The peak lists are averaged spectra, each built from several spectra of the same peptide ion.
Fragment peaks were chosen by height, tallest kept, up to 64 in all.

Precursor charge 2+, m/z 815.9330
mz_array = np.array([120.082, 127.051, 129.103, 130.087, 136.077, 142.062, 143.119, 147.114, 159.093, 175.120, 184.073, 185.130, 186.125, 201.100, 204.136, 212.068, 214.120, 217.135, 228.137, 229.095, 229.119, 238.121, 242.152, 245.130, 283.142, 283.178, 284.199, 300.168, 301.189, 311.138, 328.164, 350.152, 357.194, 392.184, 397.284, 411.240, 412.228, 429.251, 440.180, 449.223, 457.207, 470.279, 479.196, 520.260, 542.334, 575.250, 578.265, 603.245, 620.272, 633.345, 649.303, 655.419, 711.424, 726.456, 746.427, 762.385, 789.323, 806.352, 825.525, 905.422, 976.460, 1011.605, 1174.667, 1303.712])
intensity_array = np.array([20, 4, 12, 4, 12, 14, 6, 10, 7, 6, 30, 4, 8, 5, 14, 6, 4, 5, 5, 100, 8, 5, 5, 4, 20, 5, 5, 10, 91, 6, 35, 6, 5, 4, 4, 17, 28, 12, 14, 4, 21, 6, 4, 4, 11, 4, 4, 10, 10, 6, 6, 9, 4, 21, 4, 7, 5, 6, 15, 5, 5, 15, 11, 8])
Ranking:
  [+57.0215]-GNVEYWVALIQPGK, probability 99%
Elemental formula: C76H115N19O21; Cleavages seen: 12 of 13; Protein: Large ribosomal subunit protein uL16 (rplP, P0ADY7); Residues: 87-100
Annotated peaks: 229.095 [b(2)], 301.189 [y(3)], 328.164 [b(3)], 457.207 [b(4)], 726.456 [y(7)], 283.142 [int(QPG)], 411.240 [y(4)-H2O], 825.525 [y(8)], 1011.605 [y(9)], 440.180 [b(4)-NH3], 204.136 [y(2)], 429.251 [y(4)], 136.077 [Y immonium], 129.103 [y(1)-H2O], 1174.667 [y(10)], 542.334 [y(5)], 620.272 [b(5)], 300.168 [a(3)], 603.245 [b(5)-NH3], 147.114 [y(1)], 655.419 [y(6)], 1303.712 [y(11)], 186.125 [y(2)-H2O], 229.119 [int(VE)], 159.093 [W immonium], 350.152 [int(YW)], 806.352 [b(6)], 311.138 [b(3)-NH3], 470.279 [int(WVAL)], 212.068 [b(2)-NH3], 242.152 [int(IQ)], 283.178 [y(3)-H2O], 201.100 [a(2)], 905.422 [b(7)], 789.323 [b(6)-NH3], 357.194 [int(WVA)], 284.199 [int(VAL)], 976.460 [b(8)], 449.223 [int(YWV)], 578.265 [int(VEYW)], 479.196 [int(EYW)], 130.087 [y(1)-NH3], 185.130 [int(AL)], 392.184 [int(VEY)], 520.260 [int(YWVA)], 214.120 [int(NV)], 397.284 [int(VALI)]

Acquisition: Sample organism: Escherichia coli. The fragmentation method was HCD.